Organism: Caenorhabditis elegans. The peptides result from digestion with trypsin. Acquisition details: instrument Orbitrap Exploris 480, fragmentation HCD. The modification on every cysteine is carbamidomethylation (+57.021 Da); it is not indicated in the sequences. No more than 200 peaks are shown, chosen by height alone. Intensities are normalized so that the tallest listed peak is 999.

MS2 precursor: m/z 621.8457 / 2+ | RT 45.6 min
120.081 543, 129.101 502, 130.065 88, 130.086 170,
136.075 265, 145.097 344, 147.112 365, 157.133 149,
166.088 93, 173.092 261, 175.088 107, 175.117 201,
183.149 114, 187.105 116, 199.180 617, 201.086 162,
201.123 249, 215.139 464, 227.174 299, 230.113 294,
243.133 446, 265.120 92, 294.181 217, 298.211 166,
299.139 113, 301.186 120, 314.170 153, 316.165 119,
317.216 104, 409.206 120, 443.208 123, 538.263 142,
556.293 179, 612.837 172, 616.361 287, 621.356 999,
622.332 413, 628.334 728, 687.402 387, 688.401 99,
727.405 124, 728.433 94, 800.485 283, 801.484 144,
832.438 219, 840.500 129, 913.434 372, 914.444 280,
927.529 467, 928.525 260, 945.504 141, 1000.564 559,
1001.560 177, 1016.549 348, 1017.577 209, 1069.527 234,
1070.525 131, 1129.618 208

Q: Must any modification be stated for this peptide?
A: None to report.

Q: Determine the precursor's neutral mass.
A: 1241.677 Da, found by subtracting 1.00728 from the m/z and multiplying the difference by 2.

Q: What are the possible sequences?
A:
* LEAELAGLEGLK: 90%

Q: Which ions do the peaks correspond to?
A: 129.10 [y1-H2O]; 130.09 [y1-NH3]; 147.11 [y1]; 215.14 [a2]; 243.13 [b2]; 314.17 [b3]; 317.22 [y3]; 443.21 [b4]; 556.29 [b5]; 612.84 [precursor-H2O++]; 616.36 [y6]; 687.40 [y7]; 688.40 [y7 13C]; 800.49 [y8]; 801.48 [y8 13C]; 1000.56 [y10]; 1001.56 [y10 13C]; 1129.62 [y11]